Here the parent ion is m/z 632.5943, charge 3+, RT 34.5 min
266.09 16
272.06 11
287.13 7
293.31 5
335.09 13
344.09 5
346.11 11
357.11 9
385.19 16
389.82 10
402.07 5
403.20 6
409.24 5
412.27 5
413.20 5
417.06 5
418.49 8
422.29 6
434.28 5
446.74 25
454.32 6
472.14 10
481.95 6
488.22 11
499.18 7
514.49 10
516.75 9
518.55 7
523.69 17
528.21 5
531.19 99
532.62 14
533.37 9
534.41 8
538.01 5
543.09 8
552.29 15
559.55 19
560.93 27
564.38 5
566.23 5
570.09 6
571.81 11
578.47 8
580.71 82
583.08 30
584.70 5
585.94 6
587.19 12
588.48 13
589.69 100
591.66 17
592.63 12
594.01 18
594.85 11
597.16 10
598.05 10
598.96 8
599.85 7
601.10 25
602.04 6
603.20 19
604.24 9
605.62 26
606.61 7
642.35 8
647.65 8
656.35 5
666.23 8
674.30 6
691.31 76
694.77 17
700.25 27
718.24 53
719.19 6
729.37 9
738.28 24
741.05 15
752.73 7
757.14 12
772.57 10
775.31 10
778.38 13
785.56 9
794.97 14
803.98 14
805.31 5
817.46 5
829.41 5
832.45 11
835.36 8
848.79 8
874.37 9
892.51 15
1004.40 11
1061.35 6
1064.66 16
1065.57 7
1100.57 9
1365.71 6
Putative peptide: EC(+57.02)ISEVGGN(+0.98)GGGSC(+57.02)PVC(+57.02)R
Conf.: 0.98
PTMs: carbamidomethylation on C2, deamidation on N9, carbamidomethylation on C14 and carbamidomethylation on C17
Monoisotopic mass: 1894.7608 Da
Mass error: +0.2 ppm
Bonds covered: 12 of 17
Precursor neutral mass: 1894.761 Da
Order not shown by the fragments: E1-C2, S4-V6, N9-G10, C17-R18
Fragment ions: y2 at 335.09 | y3 at 434.28 | y4 at 531.19 | y5 at 691.31 | y6 at 778.38 | y6++ at 389.82 | y7 at 835.36 | y8 at 892.51 | y8++ at 446.74 | y10++ at 532.62 | y12++ at 589.69 | y16++ at 803.98 | b3 at 403.20 | b6 at 718.24 | b7 at 775.31 | b8 at 832.45 | b10 at 1004.40 | b11 at 1061.35 | b13++ at 603.20 | y8-H2O at 874.37 | y12-H2O++ at 580.71 | b2-H2O at 272.06 | b3-H2O at 385.19 | b4-H2O at 472.14 | b6-H2O at 700.25 | b6 isotope at 719.19

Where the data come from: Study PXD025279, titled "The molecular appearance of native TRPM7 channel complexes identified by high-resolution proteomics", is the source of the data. Membrane fractions solubilised with CL-47 or CL-91, antibody pull-down on Dynabeads, SDS-PAGE, in-gel trypsin digestion, nanoLC C18, Orbitrap Elite, label-free quantification. Peptides were produced with trypsin as the protease. Measured on LTQ Orbitrap Elite. The fragment scans are low resolution (about ±0.5 m/z).